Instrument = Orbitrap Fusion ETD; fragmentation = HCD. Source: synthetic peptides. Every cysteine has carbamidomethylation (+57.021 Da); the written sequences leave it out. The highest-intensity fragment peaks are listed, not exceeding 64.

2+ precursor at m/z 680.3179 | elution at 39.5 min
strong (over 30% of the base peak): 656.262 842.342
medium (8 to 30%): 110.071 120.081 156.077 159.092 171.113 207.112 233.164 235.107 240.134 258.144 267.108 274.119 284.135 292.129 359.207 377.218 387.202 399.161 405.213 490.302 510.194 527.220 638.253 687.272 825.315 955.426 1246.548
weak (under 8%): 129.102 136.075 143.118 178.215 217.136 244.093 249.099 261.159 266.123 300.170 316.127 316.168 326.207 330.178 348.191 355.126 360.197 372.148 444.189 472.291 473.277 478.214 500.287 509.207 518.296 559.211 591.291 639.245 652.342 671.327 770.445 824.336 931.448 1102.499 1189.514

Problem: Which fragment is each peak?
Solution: 842.342 y6, 656.262 y5, 955.426 y7, 405.213 b4, 377.218 a4, 156.077 y1, 258.144 b3, 387.202 b4-H2O, 171.113 b2, 527.220 y4, 399.161 y3, 274.119 int(GSF-H2O), 120.081 immonium F, 490.302 a5, 1246.548 y10, 240.134 b3-H2O, 267.108 y2-NH3, 292.129 int(GSF), 510.194 y4-NH3, 638.253 y5-H2O, 207.112 int(SF-CO), 235.107 int(SF), 284.135 y2, 825.315 y6-NH3, 159.092 immonium W, 233.164 int(FI-CO), 110.071 immonium H, 1102.499 y8, 266.123 y2-H2O, 559.211 int(WEQD), 509.207 y4-H2O, 261.159 int(FI), 372.148 int(QDQ), 824.336 y6-H2O, 518.296 b5, 316.127 int(WE), 330.178 int(SFI-H2O), 348.191 int(SFI), 444.189 int(WEQ), 500.287 b5-H2O, 478.214 y7^2, 244.093 int(QD), 639.245 y5-H2O isotope, 300.170 int(IW), 143.118 a2

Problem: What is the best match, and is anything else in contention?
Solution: IGSFIWEQDQH (99%)

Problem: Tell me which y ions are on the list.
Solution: y1, y2, y3, y4, y5, y6, y7, y8 and y10.